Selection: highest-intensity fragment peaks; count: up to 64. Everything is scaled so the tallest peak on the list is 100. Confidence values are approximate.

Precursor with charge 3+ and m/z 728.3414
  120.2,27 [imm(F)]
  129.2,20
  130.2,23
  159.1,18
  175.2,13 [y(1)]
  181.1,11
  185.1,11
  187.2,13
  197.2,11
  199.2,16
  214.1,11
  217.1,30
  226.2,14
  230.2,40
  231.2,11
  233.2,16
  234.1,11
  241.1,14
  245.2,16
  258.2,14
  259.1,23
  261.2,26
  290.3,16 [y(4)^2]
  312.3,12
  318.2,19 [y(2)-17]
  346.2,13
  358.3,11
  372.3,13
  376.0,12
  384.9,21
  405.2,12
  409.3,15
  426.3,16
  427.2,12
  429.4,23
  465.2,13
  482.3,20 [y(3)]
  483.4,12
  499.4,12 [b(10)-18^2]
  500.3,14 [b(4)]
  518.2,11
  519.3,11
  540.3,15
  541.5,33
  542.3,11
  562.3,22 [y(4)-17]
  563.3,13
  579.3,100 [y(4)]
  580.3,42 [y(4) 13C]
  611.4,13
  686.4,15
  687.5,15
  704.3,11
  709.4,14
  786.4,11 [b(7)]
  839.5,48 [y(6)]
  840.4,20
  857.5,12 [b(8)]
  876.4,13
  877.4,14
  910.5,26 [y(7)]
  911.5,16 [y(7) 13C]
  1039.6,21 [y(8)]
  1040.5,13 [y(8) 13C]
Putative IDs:
1. QLEEQSAAASEEALFPFC[Carbamidomethyl]R (confidence 98%)
PTMs: carbamidomethylation on C18; Molecular formula: C94H143N25O33S; Calculated mass: 2182.0001 Da; Cleavages seen: 9 of 18; Residues the ladder does not order: Q1-E4, Q5-A7, A9-E11, L14-F15, F17-C18

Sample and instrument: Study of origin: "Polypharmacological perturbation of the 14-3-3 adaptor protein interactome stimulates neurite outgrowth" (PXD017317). The sample material stems from Rattus norvegicus. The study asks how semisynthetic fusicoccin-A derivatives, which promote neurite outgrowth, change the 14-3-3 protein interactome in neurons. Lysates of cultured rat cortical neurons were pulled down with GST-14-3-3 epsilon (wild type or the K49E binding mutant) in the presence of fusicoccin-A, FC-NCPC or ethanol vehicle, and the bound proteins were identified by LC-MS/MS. The sample: material: cortical neuron lysate; time: 7 days in vitro; extract: GST-14-3-3 epsilon pull-down. Protease: trypsin. Analysis was carried out on Orbitrap Fusion. Fragment masses are of low resolution, good to about 0.5 m/z.